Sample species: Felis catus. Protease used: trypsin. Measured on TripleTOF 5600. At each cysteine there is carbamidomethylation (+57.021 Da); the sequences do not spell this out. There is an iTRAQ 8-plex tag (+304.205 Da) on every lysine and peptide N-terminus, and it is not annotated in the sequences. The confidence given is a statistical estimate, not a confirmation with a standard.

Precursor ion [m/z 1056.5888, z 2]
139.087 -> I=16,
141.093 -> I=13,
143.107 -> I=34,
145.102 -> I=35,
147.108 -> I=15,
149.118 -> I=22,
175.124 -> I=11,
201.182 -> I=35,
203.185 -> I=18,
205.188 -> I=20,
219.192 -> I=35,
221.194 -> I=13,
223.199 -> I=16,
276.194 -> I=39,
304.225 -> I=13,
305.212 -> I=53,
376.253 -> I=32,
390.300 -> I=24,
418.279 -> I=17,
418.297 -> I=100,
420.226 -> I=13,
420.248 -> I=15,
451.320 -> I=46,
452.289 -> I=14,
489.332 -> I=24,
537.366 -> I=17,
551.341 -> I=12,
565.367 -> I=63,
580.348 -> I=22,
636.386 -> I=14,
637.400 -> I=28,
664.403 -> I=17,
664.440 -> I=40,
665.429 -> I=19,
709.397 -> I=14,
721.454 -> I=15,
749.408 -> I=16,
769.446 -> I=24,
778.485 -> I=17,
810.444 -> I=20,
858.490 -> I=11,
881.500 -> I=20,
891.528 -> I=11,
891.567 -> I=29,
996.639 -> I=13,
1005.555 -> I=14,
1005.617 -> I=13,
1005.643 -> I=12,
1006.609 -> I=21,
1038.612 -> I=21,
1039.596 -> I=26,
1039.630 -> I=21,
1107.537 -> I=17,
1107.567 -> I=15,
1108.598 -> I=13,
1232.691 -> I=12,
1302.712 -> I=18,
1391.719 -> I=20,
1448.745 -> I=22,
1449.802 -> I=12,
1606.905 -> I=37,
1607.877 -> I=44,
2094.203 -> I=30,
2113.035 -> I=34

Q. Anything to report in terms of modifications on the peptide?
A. No, none to report.

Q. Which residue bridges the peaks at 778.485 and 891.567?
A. Measured gap 113.082 versus residue mass 113.084: a match to leucine or isoleucine (L/I).

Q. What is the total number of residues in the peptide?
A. 14 residues.

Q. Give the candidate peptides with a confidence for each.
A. IFVGGLNPEATEEK
Confidence: 0.99
Could also be: none

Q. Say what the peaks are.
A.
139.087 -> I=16 [?],
141.093 -> I=13 [?],
143.107 -> I=34 [?],
145.102 -> I=35 [?],
147.108 -> I=15 [?],
149.118 -> I=22 [?],
175.124 -> I=11 [?],
201.182 -> I=35 [?],
203.185 -> I=18 [?],
205.188 -> I=20 [?],
219.192 -> I=35 [?],
221.194 -> I=13 [?],
223.199 -> I=16 [?],
276.194 -> I=39 [?],
304.225 -> I=13 [?],
305.212 -> I=53 [tag ion],
376.253 -> I=32 [?],
390.300 -> I=24 [a1],
418.279 -> I=17 [?],
418.297 -> I=100 [b1],
420.226 -> I=13 [?],
420.248 -> I=15 [?],
451.320 -> I=46 [y1],
452.289 -> I=14 [?],
489.332 -> I=24 [?],
537.366 -> I=17 [a2],
551.341 -> I=12 [?],
565.367 -> I=63 [b2],
580.348 -> I=22 [?],
636.386 -> I=14 [?],
637.400 -> I=28 [?],
664.403 -> I=17 [?],
664.440 -> I=40 [b3],
665.429 -> I=19 [?],
709.397 -> I=14 [y3],
721.454 -> I=15 [b4],
749.408 -> I=16 [?],
769.446 -> I=24 [?],
778.485 -> I=17 [b5],
810.444 -> I=20 [y4],
858.490 -> I=11 [?],
881.500 -> I=20 [y5],
891.528 -> I=11 [?],
891.567 -> I=29 [b6],
996.639 -> I=13 [?],
1005.555 -> I=14 [?],
1005.617 -> I=13 [b7],
1005.643 -> I=12 [?],
1006.609 -> I=21 [?],
1038.612 -> I=21 [?],
1039.596 -> I=26 [?],
1039.630 -> I=21 [?],
1107.537 -> I=17 [?],
1107.567 -> I=15 [y7],
1108.598 -> I=13 [?],
1232.691 -> I=12 [?],
1302.712 -> I=18 [b10],
1391.719 -> I=20 [y10],
1448.745 -> I=22 [y11],
1449.802 -> I=12 [?],
1606.905 -> I=37 [?],
1607.877 -> I=44 [?],
2094.203 -> I=30 [?],
2113.035 -> I=34 [?]

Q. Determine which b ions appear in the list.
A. b1, b2, b3, b4, b5, b6, b7 and b10.

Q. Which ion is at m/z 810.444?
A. The peak at m/z 810.444 is y4: the last 4 residues (TEEK), charge 1+.